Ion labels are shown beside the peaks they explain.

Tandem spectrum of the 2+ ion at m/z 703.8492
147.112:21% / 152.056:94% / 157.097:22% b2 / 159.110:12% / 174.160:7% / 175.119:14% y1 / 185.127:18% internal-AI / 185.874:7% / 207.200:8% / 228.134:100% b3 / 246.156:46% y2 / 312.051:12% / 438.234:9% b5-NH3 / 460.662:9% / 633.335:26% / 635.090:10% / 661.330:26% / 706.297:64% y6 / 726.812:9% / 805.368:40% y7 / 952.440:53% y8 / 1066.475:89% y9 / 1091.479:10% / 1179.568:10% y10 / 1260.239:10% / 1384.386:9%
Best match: GVAINFVTEN[Deamidated]DAR
Estimated probability: 90%
Monoisotopic mass: 1405.6838 Da; Precursor error: +0.1 ppm; Share of listed intensity explained: 63%; Backbone bonds with an ion: 8 of 12; Source protein: Eukaryotic initiation factor 4A (inf-1, P27639); Residues: 366-378; Organism: Caenorhabditis elegans; Neutral mass: 1405.684 Da; Residues whose order the peaks leave open: G1-V2, T8-D11

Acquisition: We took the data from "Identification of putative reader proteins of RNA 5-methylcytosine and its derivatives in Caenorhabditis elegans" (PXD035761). This one is from Caenorhabditis elegans. Sample details: material: whole worm lysate, RNA bait pulldown; time: gravid adult; medium: NGM plates with E. coli HB101. The protease here was trypsin. MS/MS acquired on Q Exactive. Charge deconvolution was applied to those fragments whose charge was readable.